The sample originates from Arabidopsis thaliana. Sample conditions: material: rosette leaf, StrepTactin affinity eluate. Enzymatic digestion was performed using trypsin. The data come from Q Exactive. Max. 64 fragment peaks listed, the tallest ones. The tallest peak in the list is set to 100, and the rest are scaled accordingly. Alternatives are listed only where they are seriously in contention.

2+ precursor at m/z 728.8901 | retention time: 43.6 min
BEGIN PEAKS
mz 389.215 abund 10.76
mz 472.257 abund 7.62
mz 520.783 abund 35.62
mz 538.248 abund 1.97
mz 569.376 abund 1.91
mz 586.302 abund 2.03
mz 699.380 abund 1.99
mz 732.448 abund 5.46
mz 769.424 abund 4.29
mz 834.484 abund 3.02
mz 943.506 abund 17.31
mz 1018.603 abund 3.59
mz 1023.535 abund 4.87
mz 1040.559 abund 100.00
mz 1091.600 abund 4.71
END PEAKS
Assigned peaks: 1040.559 y(8), 520.783 y(8)(2+), 943.506 y(7), 472.257 y(7)(2+), 1023.535 y(8)-NH3, 586.302 y(4), 699.380 y(5)
Proposed sequence: YGPVPPFLTYFR (fairly confident)
Modifications: none
Molecular formula: C74H101N15O16
Share of listed intensity explained: 83%
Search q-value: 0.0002
Neutral mass: 1455.766 Da